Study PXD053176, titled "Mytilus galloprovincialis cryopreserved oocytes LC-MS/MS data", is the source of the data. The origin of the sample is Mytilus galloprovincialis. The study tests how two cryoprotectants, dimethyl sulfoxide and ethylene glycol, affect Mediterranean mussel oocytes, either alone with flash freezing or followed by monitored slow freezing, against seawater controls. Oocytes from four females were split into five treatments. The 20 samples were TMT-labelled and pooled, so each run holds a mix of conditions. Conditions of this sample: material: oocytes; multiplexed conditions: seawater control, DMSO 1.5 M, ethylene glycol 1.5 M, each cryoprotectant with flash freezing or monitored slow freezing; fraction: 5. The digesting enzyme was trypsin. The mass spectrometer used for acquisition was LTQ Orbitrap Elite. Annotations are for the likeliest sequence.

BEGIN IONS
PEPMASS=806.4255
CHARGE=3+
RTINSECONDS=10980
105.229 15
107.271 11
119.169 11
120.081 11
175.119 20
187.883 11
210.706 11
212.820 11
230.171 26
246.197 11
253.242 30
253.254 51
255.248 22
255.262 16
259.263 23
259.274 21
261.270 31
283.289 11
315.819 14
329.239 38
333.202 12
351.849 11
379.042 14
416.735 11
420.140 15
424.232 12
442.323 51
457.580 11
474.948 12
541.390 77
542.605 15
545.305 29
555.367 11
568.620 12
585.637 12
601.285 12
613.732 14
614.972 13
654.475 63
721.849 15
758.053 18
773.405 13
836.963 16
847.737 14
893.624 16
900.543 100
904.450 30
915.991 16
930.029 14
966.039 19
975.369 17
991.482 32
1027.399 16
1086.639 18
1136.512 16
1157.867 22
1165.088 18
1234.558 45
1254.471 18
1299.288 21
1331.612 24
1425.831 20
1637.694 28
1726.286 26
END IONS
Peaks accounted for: 175.12 is y1 | 230.17 is tag ion | 329.24 is b1 | 442.32 is b2 | 541.39 is b3 | 545.31 is y5 | 654.48 is b4 | 773.41 is y7 | 900.54 is b6 | 904.45 is y8 | 991.48 is y9 | 1086.64 is b8 | 1234.56 is y11 | 1331.61 is y12
Best match: [TMT6plex]-VLVLMDVSPDQSMLDEGIAR
How sure: confident, 99%
PTMs: a TMT 6/10/11-plex tag on the N-terminus
Bond coverage: 12 of 19
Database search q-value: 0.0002
From protein: Isoleucine--tRNA ligase, cytoplasmic (MGAL_10B019699, A0A8B6DZ60)
Taxon: Mytilus galloprovincialis
Observed mass: 2416.255 Da